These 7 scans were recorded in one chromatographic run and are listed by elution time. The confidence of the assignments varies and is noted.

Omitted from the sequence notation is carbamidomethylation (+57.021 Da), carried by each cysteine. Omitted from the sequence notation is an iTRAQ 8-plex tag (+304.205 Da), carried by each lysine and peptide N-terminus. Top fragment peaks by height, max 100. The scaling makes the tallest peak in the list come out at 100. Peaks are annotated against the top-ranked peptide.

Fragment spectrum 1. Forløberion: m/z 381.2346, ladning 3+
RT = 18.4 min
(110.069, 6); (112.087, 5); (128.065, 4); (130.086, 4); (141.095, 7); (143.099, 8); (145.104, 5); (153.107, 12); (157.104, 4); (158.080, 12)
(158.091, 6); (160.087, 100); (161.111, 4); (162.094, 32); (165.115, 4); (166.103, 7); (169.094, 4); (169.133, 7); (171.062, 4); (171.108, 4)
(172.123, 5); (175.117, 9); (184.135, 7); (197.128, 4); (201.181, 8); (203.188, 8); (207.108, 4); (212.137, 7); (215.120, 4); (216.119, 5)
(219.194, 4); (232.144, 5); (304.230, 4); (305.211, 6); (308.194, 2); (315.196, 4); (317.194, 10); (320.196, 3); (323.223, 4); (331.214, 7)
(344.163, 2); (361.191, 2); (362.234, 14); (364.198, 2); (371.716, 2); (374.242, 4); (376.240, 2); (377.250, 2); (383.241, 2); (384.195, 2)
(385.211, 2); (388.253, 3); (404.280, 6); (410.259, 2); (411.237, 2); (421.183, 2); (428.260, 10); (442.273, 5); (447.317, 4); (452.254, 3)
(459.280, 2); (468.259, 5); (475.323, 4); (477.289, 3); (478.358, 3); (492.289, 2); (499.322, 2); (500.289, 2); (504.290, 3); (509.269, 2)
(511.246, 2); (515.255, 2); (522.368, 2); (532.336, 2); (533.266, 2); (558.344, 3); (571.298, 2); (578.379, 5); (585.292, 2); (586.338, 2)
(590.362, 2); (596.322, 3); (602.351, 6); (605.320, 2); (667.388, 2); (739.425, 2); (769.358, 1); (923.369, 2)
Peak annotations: 175.117 = y1 +R, 331.214 = y2 +R, 459.280 = y3 +Q, 558.344 = y4 +V, 315.196 = y5^2 +A, 442.273 = b1 +H, 158.091 = y1-17, 110.069 = imm. H, 112.087 = imm. R-17, 305.211 = intact tag
Matches: {"HAAVQRR": "favoured"}

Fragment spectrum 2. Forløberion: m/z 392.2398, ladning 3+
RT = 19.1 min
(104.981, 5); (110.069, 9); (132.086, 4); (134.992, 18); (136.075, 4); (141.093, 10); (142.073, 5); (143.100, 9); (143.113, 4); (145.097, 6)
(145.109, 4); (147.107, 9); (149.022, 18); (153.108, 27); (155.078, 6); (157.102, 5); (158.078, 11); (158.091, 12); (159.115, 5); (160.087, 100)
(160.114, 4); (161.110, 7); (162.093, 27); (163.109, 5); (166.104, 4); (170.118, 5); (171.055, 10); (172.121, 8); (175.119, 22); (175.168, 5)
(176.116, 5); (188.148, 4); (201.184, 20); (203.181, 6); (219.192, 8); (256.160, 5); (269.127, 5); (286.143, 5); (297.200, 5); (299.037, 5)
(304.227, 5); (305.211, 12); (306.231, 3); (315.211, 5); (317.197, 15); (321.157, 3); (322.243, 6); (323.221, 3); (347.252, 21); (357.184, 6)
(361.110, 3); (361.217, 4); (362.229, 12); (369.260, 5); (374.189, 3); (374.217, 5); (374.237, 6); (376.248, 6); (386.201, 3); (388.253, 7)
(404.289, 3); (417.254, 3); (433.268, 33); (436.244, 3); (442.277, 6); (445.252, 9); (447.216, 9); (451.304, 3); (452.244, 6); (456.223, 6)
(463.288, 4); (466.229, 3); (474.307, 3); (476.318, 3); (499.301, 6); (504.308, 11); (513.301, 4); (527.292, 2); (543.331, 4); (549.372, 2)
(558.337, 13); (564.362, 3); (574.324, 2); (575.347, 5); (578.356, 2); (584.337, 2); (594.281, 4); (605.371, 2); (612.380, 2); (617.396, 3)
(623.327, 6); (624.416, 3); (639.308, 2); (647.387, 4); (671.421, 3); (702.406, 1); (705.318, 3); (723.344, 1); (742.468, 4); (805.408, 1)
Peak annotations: 175.119 = y1 +R, 374.217 = y3 +AQ, 445.252 = y4 +A, 558.337 = y5 +L, 671.421 = y6 +I, 742.468 = y7 +A, 433.268 = b1 +Q, 504.308 = b2 +A, 617.396 = b3 +I, 158.091 = y1-17, 357.184 = y3-17, 476.318 = a2, 305.211 = intact tag
Matches: {"QAILAAQR": "favoured"}

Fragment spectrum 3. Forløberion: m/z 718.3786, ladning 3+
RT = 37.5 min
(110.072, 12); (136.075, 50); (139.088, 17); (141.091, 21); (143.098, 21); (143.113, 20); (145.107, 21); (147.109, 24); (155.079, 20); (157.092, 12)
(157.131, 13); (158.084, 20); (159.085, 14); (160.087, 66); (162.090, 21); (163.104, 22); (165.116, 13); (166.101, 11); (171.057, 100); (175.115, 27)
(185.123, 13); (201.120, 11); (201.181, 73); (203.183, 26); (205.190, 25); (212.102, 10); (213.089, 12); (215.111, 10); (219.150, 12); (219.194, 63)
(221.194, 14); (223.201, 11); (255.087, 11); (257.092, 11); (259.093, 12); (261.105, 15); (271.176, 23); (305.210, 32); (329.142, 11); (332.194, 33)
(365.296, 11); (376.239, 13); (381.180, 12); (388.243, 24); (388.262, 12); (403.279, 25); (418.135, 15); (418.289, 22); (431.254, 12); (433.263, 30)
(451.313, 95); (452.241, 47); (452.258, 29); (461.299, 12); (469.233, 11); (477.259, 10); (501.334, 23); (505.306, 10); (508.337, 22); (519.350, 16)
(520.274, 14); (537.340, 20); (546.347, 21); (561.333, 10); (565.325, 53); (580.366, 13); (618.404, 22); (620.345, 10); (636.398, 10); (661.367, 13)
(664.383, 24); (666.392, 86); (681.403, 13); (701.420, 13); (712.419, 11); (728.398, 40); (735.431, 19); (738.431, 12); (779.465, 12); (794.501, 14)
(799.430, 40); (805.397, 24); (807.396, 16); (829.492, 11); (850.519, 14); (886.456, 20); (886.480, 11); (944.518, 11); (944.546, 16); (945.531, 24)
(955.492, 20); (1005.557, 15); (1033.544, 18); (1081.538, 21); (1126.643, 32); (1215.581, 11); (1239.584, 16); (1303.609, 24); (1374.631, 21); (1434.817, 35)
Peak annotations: none
Matches: no peptide assigned

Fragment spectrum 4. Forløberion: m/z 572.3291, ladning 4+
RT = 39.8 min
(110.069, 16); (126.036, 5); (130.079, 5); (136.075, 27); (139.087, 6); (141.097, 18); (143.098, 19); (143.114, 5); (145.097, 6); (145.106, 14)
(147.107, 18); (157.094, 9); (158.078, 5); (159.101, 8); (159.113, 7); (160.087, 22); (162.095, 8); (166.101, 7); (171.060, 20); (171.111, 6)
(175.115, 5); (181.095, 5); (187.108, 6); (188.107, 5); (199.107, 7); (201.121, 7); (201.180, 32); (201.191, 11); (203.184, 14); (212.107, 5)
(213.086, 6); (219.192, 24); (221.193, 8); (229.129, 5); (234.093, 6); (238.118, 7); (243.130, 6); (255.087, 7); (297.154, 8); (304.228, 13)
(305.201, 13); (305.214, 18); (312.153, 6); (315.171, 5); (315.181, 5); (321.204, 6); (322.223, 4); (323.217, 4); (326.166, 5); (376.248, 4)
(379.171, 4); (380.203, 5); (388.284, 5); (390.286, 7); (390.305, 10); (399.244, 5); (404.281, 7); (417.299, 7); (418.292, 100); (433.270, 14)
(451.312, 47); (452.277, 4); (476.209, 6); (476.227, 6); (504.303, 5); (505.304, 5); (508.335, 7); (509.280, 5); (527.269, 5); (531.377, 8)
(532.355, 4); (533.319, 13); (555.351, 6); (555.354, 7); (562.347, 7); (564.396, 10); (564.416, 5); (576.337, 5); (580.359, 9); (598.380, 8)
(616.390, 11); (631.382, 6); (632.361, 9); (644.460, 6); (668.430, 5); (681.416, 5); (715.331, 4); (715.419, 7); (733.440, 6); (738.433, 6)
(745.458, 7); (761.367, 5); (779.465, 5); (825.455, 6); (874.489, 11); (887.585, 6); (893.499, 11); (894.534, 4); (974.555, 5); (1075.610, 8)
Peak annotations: 451.312 = y1 +K, 580.359 = y2 +E, 681.416 = y3 +T, 738.433 = y4 +G, 825.455 = y5 +S, 418.292 = b1 +I, 616.390 = b3 +PT, 779.465 = b4 +Y, 893.499 = b5 +N, 562.347 = y2-18, 632.361 = y10-17^2, 598.380 = b3-18, 1075.610 = b7-18, 390.305 = a1, 476.209 = internal PTYN, 136.075 = imm. Y, 305.214 = intact tag
Matches: {"IPTYNISVVGLSGTEK": "probable"}
Molecular formula: C89[13C]14H172N24[15N]2O31 | Bond coverage: 9 of 15

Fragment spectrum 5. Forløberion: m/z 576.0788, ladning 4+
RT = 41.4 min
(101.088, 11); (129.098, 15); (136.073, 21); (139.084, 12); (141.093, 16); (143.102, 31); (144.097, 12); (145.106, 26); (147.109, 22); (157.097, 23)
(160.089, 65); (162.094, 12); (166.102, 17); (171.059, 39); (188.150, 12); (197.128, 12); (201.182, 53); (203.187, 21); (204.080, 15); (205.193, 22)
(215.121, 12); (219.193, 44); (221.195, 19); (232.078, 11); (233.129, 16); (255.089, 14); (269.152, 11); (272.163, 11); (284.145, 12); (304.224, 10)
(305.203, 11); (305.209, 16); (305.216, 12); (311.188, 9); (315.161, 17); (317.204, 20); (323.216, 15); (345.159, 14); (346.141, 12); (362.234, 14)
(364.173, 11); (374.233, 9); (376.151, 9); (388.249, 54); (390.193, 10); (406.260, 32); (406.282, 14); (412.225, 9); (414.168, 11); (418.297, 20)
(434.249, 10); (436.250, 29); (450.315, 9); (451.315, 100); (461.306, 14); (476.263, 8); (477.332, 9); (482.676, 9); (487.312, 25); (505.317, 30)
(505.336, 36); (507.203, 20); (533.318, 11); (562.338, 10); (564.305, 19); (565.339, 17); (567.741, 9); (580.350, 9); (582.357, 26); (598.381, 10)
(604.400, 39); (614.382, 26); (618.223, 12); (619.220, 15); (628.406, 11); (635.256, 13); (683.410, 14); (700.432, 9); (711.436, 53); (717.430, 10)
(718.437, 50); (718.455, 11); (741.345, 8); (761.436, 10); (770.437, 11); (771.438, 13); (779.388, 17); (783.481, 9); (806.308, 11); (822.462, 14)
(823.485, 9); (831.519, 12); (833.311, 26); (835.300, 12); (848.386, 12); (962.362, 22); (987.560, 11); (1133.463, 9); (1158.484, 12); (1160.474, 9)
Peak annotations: 451.315 = y1 +K, 614.382 = y2 +Y, 711.436 = y3 +P, 406.260 = b1 +T, 505.336 = b2 +V, 604.400 = b3 +V, 718.437 = b4 +N, 831.519 = b5 +I, 822.462 = y4-17, 487.312 = b2-18, 700.432 = b4-18, 987.560 = b7-18, 477.332 = a2, 345.159 = internal LCA, 136.073 = imm. Y, 305.216 = intact tag
Matches: {"TVVNISSLCALQPYK": "probable"}
Molecular formula: C89[13C]14H173N25[15N]2O29S | Bond coverage: 8 of 14

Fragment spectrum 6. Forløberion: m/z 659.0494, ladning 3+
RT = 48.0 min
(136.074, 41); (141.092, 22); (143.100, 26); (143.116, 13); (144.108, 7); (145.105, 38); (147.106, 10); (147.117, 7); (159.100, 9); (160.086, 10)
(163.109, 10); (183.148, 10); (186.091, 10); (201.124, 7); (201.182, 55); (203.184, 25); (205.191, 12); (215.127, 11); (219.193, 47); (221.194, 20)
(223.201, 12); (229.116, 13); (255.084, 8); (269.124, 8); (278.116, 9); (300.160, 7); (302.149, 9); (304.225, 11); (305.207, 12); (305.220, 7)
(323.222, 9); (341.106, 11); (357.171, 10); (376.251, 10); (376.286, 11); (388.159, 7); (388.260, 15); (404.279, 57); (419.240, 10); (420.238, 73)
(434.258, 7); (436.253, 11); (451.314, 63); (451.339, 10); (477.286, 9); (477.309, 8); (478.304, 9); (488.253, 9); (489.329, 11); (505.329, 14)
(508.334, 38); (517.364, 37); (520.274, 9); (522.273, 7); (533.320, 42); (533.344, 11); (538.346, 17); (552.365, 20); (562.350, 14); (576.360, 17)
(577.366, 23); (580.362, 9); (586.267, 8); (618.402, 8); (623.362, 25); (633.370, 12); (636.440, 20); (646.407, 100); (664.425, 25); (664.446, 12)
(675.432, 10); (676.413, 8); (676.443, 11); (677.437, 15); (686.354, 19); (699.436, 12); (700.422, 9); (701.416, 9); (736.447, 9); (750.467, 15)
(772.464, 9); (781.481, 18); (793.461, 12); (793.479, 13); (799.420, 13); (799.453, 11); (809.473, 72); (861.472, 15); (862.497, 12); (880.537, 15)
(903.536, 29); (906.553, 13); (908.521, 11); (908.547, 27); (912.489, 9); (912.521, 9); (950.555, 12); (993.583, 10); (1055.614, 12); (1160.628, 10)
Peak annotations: 451.314 = y1 +K, 538.346 = y2 +S, 950.555 = y6, 436.253 = b1 +M, 686.354 = b3 +SY, 799.420 = b4 +L, 912.521 = b5 +L, 136.074 = imm. Y
Matches: {"MSYLLLPLDSSK": "uncertain"}

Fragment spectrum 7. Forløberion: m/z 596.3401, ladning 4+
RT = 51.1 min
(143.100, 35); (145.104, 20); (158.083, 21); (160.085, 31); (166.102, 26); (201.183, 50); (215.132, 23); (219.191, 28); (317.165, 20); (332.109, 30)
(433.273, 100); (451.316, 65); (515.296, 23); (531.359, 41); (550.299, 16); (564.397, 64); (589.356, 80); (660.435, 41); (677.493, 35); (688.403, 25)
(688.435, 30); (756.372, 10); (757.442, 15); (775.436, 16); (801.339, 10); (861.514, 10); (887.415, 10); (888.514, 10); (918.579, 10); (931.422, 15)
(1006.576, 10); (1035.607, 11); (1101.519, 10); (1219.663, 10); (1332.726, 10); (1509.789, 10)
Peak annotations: 451.316 = y1 +K, 564.397 = y2 +L, 677.493 = y3 +L, 433.273 = b1 +Q, 589.356 = b3 +VG, 688.435 = b4 +V, 1219.663 = b9, 1332.726 = b10 +L, 888.514 = y13-18^2, 757.442 = b5-18, 660.435 = a4, 332.109 = internal TDD
Matches: {"QVGVSLTDDLMNQLLK": "probable"}
Molecular formula: C90[13C]14H180N26[15N]2O32S | Bond coverage: 8 of 15

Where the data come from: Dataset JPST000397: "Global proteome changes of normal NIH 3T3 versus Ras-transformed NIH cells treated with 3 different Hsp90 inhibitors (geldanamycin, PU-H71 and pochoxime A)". This sample is of Mus musculus origin. Experimental condition: material: cultured fibroblast cells; time: 24 h treatment; medium: DMEM with 10% fetal bovine serum; mixed in run: normal NIH-3T3 and Ras-transformed NIH-3T3 cells treated with vehicle (DMSO), geldanamycin, PU-H71 or pochoxime A. The proteins were cleaved with trypsin. Data were collected on TripleTOF 5600.